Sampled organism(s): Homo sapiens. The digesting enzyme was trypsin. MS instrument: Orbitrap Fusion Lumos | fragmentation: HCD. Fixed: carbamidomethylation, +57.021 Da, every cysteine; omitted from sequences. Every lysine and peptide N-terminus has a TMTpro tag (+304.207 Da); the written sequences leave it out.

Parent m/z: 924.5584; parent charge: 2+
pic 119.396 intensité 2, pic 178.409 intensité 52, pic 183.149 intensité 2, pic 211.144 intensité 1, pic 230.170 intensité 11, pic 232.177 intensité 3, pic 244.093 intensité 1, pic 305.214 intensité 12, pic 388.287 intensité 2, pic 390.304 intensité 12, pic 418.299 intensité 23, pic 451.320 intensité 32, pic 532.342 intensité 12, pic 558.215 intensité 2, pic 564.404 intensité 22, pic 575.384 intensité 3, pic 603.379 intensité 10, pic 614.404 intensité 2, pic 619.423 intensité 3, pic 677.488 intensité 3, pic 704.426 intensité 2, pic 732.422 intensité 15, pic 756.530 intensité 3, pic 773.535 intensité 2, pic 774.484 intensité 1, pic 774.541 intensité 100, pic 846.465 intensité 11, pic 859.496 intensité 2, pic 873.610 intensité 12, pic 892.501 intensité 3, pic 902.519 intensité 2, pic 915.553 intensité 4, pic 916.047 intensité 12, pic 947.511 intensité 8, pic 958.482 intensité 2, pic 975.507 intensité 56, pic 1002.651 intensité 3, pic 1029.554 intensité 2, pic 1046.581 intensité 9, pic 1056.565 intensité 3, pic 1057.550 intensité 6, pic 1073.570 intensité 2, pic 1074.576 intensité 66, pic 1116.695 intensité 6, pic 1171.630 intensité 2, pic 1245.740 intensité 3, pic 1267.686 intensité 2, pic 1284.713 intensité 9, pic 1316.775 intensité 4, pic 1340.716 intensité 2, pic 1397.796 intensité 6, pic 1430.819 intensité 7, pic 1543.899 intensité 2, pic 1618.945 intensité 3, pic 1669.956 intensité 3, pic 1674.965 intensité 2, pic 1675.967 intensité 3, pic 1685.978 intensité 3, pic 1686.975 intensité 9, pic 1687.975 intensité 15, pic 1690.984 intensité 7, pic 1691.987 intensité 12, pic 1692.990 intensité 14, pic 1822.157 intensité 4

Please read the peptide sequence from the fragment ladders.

From precursor m/z 924.5584 and charge 2+, the neutral mass comes to 1847.102 Da.

y series, reading in from the C-terminus, initial value water plus a proton (19.018):
y1 451.320: +432.302 = K(+304.21)
y2 564.404: +113.084 = L/I
y3 677.488: +113.084 = L/I
y4 774.541: +97.053 = P
y5 873.610: +99.069 = V
y6 1002.651: +129.041 = E
y7 1116.695: +114.044 = N
y8 1245.740: +129.045 = E
y9 1316.775: +71.035 = A
y10 1430.819: +114.044 = N
MH+ - last y ion: 417.29 = L/I with the terminal +304.21

b-ion series, N-terminus onward, starting at 1.007 (a proton):
b1 418.299: +417.292 = L/I with the terminal +304.21
b2 532.342: +114.043 = N
b3 603.379: +71.037 = A
b4 732.422: +129.043 = E
b5 846.465: +114.043 = N
b6 975.507: +129.042 = E
b7 1074.576: +99.069 = V
b8 1171.630: +97.054 = P
b9 1284.713: +113.083 = L/I
b10 1397.796: +113.083 = L/I
Beyond the last b ion, up to the whole peptide (MH+, less water): 432.30 = K(+304.21)

The sequence assigned to this spectrum is INAENEVPILK, and its computed mass is 1847.101 Da. The mass differences alone cannot distinguish L from I.

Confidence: 0.99
Assigned peaks:
| m/z | ion |
|---|---|
| 774.541 | y4 |
| 1074.576 | b7 |
| 975.507 | b6 |
| 451.320 | y1 |
| 418.299 | b1 |
| 564.404 | y2 |
| 732.422 | b4 |
| 873.610 | y5 |
| 532.342 | b2 |
| 916.047 | precursor-NH3(2+) |
| 390.304 | a1 |
| 305.214 | whole tag |
| 846.465 | b5 |
| 603.379 | b3 |
| 1046.581 | a7 |
| 1284.713 | b9 |
| 947.511 | a6 |
| 1430.819 | y10 |
| 1116.695 | y7 |
| 1057.550 | b7-NH3 |
| 1397.796 | b10 |
| 915.553 | precursor-H2O(2+) |
| 1316.775 | y9 |
| 575.384 | a3 |
| 1245.740 | y8 |
| 677.488 | y3 |
| 1056.565 | b7-H2O |
| 1002.651 | y6 |
| 756.530 | y4-H2O |
| 958.482 | b6-NH3 |
| 1267.686 | b9-NH3 |
| 1171.630 | b8 |
| 183.149 | int PI-CO |
| 704.426 | a4 |
| 244.093 | int EN |
| 211.144 | int PI |